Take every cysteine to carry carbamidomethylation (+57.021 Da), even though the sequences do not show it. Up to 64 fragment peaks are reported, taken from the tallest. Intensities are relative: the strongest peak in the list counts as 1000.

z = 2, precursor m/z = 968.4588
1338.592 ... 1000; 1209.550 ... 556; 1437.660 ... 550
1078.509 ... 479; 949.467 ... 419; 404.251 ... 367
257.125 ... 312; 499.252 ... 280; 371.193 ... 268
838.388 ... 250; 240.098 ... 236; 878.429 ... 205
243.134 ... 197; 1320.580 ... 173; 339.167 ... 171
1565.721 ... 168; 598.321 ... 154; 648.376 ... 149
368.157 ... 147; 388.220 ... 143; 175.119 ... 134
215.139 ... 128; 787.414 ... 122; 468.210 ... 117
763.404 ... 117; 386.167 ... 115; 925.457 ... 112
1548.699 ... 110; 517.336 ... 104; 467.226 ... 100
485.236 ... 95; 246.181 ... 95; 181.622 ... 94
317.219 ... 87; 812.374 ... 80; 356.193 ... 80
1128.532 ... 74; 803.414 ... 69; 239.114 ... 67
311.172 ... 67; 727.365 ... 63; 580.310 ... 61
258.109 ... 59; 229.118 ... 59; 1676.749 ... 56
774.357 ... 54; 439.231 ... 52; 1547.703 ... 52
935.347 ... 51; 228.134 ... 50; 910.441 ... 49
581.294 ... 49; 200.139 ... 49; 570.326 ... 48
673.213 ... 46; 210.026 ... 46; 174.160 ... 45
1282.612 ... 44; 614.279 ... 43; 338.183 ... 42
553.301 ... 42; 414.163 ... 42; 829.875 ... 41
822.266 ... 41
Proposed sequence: IEQQVEMEADDMISAVK
Estimated probability: 99%
Error: +3.4 ppm
Explained intensity: 79%
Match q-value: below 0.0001
Observed mass: 1934.903 Da
Residues the ladder does not order: I1-E2, V16-K17
Identified fragments: y12+ (1338.592), y11+ (1209.550), y13+ (1437.660), y10+ (1078.509), y9+ (949.467), y4+ (404.251), int. QQ (257.125), b4+ (499.252), b3+ (371.193), y15-H2O++ (838.388), int. EQ-H2O (240.098), y8+ (878.429), b2+ (243.134), y12-H2O+ (1320.580), y14+ (1565.721), b5+ (598.321), y6+ (648.376), int. EQQ-H2O (368.157), a2+ (215.139), y7+ (763.404), int. EQQ (386.167), y14-NH3+ (1548.699), y5+ (517.336), int. EQQV (485.236), y2+ (246.181), y3+ (317.219), int. QQV (356.193), b6+ (727.365), b5-H2O+ (580.310), int. EQ (258.109), int. VE (229.118), y15-NH3+ (1676.749), y14-H2O++ (774.357), y14-H2O+ (1547.703), int. QV (228.134), b5-NH3+ (581.294), int. QV-CO (200.139), a5+ (570.326)

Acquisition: The sample material stems from Cricetulus griseus. Recorded for this sample: strain: CHO-K1GS (non-antibody producing); material: cell pellet; medium: CD FortiCHO with 4 mM L-glutamine; treatment: cycloheximide before harvest; dose: 100 µg/ml for 5 min; time: 96 h (exponential phase). Digested with trypsin. Measured on Orbitrap Eclipse (HCD).